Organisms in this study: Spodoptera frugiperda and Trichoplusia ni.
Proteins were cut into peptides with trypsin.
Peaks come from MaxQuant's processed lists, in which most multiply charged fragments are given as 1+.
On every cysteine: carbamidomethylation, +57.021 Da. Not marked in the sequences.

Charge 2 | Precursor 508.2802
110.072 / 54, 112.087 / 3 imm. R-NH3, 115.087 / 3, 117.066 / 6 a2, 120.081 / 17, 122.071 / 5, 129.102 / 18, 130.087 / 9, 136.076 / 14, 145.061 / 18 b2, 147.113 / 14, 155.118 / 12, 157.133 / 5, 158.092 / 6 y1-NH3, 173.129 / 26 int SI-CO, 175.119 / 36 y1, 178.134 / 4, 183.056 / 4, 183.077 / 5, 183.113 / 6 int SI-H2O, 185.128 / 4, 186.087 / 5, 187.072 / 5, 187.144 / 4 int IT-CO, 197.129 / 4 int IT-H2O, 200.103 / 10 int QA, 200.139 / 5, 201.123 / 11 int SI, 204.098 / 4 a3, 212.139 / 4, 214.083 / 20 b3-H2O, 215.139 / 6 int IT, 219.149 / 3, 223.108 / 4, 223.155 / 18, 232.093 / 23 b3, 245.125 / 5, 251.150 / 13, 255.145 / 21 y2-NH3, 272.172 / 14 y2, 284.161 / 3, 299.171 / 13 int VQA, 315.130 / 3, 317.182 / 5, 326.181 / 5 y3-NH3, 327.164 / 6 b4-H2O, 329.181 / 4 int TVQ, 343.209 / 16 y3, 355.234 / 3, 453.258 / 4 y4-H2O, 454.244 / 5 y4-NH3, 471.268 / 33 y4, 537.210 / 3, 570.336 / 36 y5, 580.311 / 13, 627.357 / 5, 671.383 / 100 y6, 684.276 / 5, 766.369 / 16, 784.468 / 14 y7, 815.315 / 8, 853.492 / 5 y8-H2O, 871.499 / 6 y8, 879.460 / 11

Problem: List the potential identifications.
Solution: SGSITVQAPR [secure]

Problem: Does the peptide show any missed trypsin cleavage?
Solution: No missed cleavages.

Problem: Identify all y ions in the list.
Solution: y1, y2, y3, y4, y5, y6, y7 and y8.